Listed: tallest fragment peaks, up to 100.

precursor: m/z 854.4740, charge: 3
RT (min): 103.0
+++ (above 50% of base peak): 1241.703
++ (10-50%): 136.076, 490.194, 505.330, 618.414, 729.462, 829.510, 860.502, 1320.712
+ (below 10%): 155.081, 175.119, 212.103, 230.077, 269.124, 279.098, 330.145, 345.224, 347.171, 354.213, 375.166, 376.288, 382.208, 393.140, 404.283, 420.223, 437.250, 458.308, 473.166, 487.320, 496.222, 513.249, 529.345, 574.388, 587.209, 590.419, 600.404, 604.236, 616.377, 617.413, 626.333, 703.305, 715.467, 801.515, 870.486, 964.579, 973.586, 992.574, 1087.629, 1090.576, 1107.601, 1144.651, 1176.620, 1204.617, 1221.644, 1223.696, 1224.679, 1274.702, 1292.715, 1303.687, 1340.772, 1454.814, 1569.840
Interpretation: [TMTpro]-VTLPNYDNVPGNLMLSALGLR (near certain)
Calculated monoisotopic mass: 2560.4008 Da; Bond coverage: 19 of 20; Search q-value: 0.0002; Taxon: Rattus norvegicus
Annotated peaks: 136.076 -> immonium Y, 155.081 -> int(PG), 175.119 -> y1, 212.103 -> int(PN), 230.077 -> int(DN), 269.124 -> int(PGN), 279.098 -> int(YD), 345.224 -> y3, 375.166 -> int(PNY), 376.288 -> a1, 382.208 -> int(PGNL), 393.140 -> int(NYD), 404.283 -> b1, 458.308 -> y4, 487.320 -> b2-H2O, 490.194 -> int(PNYD), 505.330 -> b2, 513.249 -> int(PGNLM), 529.345 -> y5, 590.419 -> a3, 600.404 -> b3-H2O, 604.236 -> int(PNYDN), 616.377 -> y6, 618.414 -> b3, 626.333 -> int(PGNLML), 703.305 -> int(PNYDNV), 715.467 -> b4, 729.462 -> y7, 801.515 -> a5, 829.510 -> b5, 860.502 -> y8, 964.579 -> a6, 973.586 -> y9, 992.574 -> b6, 1087.629 -> y10, 1090.576 -> b7-NH3, 1107.601 -> b7, 1144.651 -> y11, 1204.617 -> b8-NH3, 1221.644 -> b8, 1223.696 -> y12-H2O, 1224.679 -> y12-NH3, 1241.703 -> y12, 1292.715 -> a9, 1303.687 -> b9-NH3, 1320.712 -> b9, 1340.772 -> y13, 1454.814 -> y14, 1569.840 -> y15

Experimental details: This sample is of Rattus norvegicus origin. Sample conditions: material: hippocampus; time: aged (70 weeks old at start); tmt mix: ethanol gavage and water gavage rats; fraction: 22. The protein sample was treated with trypsin for digestion. Instrument for these spectra: Q Exactive HF.